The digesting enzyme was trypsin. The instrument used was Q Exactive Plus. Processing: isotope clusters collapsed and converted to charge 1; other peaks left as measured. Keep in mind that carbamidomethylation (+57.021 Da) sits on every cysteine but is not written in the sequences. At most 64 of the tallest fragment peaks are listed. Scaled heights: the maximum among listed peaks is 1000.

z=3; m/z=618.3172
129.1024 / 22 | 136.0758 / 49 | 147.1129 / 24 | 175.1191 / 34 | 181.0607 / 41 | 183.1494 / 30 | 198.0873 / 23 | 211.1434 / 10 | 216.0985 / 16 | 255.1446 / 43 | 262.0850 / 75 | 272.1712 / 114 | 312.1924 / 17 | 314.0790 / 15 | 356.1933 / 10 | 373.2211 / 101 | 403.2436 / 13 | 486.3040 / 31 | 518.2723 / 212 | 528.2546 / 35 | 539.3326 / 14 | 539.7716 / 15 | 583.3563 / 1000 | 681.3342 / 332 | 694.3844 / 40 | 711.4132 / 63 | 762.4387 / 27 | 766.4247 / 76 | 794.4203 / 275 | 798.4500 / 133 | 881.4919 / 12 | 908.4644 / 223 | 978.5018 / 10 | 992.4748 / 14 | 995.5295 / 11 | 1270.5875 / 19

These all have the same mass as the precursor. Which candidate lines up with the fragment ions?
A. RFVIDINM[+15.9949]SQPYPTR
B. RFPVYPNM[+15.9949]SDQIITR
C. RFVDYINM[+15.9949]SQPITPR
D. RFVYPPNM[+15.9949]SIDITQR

C.

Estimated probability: 99%
Annotation:
136.0758	Y immonium
175.1191	y1
183.1494	int PI-CO
198.0873	int SQ-H2O
211.1434	int PI
216.0985	int SQ
255.1446	y2-NH3
262.0850	int NM[+15.9949]
272.1712	y2
312.1924	int PIT
356.1933	y3-NH3
373.2211	y3
403.2436	b3
486.3040	y4
518.2723	b4
528.2546	b8²⁺
583.3563	y5
681.3342	b5
694.3844	y6-NH3
711.4132	y6
766.4247	a6
794.4203	b6
798.4500	y7
908.4644	b7
995.5295	y9-CH4SO
1270.5875	b10